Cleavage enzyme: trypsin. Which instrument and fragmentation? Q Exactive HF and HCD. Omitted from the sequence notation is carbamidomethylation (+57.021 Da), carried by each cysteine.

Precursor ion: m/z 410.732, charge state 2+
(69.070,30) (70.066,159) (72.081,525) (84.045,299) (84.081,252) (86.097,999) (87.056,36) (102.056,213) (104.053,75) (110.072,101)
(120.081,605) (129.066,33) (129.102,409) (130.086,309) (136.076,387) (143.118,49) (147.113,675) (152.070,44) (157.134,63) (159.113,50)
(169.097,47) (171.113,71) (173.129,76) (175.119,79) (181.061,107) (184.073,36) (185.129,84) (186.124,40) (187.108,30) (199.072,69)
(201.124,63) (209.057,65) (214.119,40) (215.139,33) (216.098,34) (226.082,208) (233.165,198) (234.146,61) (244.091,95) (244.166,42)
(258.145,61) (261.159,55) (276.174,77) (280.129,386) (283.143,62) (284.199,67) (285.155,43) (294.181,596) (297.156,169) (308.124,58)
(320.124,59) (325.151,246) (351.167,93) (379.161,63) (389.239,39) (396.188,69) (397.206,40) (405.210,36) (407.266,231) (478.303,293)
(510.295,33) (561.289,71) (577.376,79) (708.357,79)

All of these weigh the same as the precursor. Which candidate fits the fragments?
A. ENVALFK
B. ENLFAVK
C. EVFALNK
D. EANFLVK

A, which is ENVALFK.

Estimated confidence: confident, 99%
What each peak is: 147.113 [y1]; 294.181 [y2]; 407.266 [y3]; 478.303 [y4]; 577.376 [y5]; 244.091 [b2]; 129.102 [y1-H2O]; 130.086 [y1-NH3]; 226.082 [b2-H2O]; 325.151 [b3-H2O]; 396.188 [b4-H2O]; 102.056 [a1]; 216.098 [a2]; 143.118 [int VA-CO]; 157.134 [int AL-CO]; 171.113 [int VA]; 185.129 [int AL]; 186.124 [int NV-CO]; 214.119 [int NV]; 233.165 [int LF-CO]; 261.159 [int LF]; 284.199 [int VAL]; 285.155 [int NVA]; 72.081 [immonium V]; 84.045 [immonium E-H2O]; 84.081 [immonium K-NH3]; 86.097 [immonium L/I]; 87.056 [immonium N]; 120.081 [immonium F]